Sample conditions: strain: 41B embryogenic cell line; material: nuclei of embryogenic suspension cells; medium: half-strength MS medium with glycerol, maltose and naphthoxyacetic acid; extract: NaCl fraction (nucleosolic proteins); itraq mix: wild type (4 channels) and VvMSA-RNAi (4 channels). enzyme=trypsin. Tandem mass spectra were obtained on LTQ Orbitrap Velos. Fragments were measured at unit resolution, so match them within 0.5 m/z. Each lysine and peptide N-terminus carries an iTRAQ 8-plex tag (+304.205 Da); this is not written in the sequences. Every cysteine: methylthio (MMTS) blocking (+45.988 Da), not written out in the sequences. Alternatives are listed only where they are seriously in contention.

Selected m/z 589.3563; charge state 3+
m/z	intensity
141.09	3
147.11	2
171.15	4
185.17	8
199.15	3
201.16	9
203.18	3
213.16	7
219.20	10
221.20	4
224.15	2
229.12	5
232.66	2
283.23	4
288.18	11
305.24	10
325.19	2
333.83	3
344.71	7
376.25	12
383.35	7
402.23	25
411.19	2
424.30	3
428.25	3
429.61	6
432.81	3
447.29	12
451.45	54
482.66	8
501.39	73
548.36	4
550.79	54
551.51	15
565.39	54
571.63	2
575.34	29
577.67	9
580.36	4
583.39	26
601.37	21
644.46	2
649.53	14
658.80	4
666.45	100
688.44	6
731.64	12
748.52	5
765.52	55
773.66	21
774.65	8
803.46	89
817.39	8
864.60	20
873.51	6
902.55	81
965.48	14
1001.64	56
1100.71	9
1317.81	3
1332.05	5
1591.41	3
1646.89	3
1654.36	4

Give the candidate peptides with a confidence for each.
AAQLDVVVTNK
Chance of being right: 99%
Lower-ranked matches: n/a

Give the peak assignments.
- 224.15: b2^2
- 283.23: y2^2
- 288.18: b3^2
- 333.83: y3^2
- 344.71: b4^2
- 376.25: b1
- 383.35: y4^2
- 402.23: b5^2
- 432.81: y5^2
- 447.29: b2
- 451.45: y1
- 501.39: b7^2
- 548.36: y2-NH3
- 550.79: b8^2
- 565.39: y2
- 575.34: b3
- 583.39: precursor-H2O^3
- 601.37: b9^2
- 649.53: b10-H2O^2
- 666.45: y3
- 688.44: b4
- 748.52: y4-NH3
- 765.52: y4
- 803.46: b5
- 864.60: y5
- 902.55: b6
- 1001.64: b7
- 1100.71: b8